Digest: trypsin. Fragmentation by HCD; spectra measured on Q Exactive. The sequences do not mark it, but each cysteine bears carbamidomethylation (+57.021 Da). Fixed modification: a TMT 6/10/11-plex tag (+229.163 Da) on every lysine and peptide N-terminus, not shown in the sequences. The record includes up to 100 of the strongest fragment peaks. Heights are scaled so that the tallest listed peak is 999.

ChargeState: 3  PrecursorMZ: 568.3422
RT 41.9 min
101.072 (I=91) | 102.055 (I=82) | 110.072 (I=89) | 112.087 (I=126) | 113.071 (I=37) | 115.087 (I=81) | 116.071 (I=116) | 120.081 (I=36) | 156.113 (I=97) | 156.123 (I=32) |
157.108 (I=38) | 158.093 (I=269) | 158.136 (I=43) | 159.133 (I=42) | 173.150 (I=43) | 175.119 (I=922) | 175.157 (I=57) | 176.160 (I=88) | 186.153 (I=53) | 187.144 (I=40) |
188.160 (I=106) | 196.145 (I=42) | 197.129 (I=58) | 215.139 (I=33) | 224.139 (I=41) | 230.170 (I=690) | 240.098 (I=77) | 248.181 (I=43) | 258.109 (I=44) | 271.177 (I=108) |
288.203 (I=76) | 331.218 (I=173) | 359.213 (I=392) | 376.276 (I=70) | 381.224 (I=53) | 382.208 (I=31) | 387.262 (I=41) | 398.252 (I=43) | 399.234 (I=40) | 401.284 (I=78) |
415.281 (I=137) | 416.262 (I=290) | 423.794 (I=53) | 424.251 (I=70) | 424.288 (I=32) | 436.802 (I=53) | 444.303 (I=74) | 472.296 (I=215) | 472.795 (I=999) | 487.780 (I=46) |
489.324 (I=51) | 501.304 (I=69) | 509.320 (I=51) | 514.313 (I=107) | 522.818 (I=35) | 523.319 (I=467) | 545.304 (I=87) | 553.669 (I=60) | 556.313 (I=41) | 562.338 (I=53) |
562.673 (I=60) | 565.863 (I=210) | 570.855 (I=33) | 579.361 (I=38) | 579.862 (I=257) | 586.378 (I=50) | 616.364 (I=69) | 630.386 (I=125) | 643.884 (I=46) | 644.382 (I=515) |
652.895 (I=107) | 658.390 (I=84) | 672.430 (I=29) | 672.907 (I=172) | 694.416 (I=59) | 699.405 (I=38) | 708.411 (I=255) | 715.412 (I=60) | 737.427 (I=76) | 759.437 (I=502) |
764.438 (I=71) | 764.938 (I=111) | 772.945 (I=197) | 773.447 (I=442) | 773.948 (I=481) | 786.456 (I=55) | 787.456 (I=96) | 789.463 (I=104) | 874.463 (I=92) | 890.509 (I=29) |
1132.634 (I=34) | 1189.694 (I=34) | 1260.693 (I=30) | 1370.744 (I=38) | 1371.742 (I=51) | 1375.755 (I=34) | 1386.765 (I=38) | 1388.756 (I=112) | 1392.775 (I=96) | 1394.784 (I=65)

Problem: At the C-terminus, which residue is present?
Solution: Arginine, written R.

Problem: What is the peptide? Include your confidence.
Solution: EIKDTIEQLR, 0.99

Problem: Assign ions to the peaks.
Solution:
m/z 472.80: b4(2+)
m/z 175.12: y1
m/z 230.17: cleaved tag
m/z 644.38: b7(2+)
m/z 759.44: y6
m/z 523.32: b5(2+)
m/z 359.21: b1
m/z 416.26: y3
m/z 158.09: y1-17
m/z 579.86: b6(2+)
m/z 708.41: b8(2+)
m/z 472.30: b2
m/z 331.22: a1
m/z 672.91: y9(2+)
m/z 415.28: b3(2+)
m/z 112.09: immonium R-17
m/z 271.18: y2-17
m/z 514.31: b5-18(2+)
m/z 874.46: y7
m/z 101.07: immonium Q
m/z 545.30: y4
m/z 658.39: y5
m/z 102.06: immonium E
m/z 240.10: internal-EQ-18
m/z 288.20: y2
m/z 444.30: a2
m/z 616.36: y8(2+)
m/z 562.67: precursor-18(3+) iso1
m/z 197.13: internal-TI-18
m/z 562.34: precursor-18(3+)
m/z 586.38: internal-IKD
m/z 258.11: internal-EQ
m/z 398.25: y3-18
m/z 399.23: y3-17
m/z 187.14: internal-TI-28
m/z 699.41: b8-18(2+)
m/z 157.11: y1-18
m/z 570.86: b6-18(2+)
m/z 215.14: internal-TI

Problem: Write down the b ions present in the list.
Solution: b1, b2, b3, b4, b5, b6, b7 and b8.